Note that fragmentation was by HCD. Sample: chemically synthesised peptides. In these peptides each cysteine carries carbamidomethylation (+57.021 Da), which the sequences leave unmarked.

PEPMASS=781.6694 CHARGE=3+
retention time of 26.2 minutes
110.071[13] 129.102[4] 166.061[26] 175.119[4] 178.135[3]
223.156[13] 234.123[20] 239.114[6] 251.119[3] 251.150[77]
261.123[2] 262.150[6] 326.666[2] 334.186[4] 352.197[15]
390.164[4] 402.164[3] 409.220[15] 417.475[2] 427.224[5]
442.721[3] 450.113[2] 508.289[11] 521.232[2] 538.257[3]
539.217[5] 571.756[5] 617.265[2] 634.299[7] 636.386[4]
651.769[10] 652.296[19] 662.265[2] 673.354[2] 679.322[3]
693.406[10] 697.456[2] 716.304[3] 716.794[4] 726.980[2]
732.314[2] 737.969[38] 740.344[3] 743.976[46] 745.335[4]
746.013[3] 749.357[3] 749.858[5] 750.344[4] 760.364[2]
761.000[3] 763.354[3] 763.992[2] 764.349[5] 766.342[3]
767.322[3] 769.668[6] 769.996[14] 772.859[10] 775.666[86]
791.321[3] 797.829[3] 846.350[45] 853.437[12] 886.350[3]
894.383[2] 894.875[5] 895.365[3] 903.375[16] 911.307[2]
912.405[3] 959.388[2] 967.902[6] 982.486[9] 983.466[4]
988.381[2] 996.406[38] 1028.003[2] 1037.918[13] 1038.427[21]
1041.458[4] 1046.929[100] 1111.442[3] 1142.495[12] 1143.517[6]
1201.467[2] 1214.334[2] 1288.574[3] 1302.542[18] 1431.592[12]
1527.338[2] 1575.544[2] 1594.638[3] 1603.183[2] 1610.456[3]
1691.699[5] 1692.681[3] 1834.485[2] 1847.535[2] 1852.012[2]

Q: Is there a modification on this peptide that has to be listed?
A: The answer is no.

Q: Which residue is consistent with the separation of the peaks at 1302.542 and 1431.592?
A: Peak-to-peak difference 129.050; matches glutamate (E), residue mass 129.043.

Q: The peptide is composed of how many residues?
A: It contains 19 residues.

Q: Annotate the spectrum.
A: 175.119 y1 +R | 262.150 y2 +S | 508.289 y4 +VF | 636.386 y5 +K | 693.406 y6 +G | 853.437 y7 +C | 427.224 y7++ | 982.486 y8 +E | 1142.495 y9 +C | 571.756 y9++ | 1302.542 y10 +C | 651.769 y10++ | 1431.592 y11 +E | 716.304 y11++ | 1594.638 y12 +Y | 797.829 y12++ | 1691.699 y13 +P | 846.350 y13++ | 903.375 y14++ +N | 996.406 y16++ +GE | 1046.929 y17++ +T | 743.976 y18+++ +H | 251.150 b2 +IH | 352.197 b3 +T | 409.220 b4 +G | 538.257 b5 +E | 652.296 b6 +N | 749.357 b7 +P | 912.405 b8 +Y | 1041.458 b9 +E | 521.232 b9++ | 967.902 b16++ | 894.383 y14-H2O++ | 894.875 y14-NH3++ | 1037.918 y17-H2O++ | 1038.427 y17-NH3++ | 334.186 b3-H2O | 634.299 b6-H2O | 959.388 b16-NH3++ | 223.156 a2 | 775.666 parent-H2O+++ | 239.114 internal HT | 261.123 internal PY | 390.164 internal PYE | 402.164 internal TGEN | 450.113 internal ECC | 110.071 H immonium

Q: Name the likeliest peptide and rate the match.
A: IHTGENPYECCECGKVFSR
ID confidence: 0.99
Competing matches: none close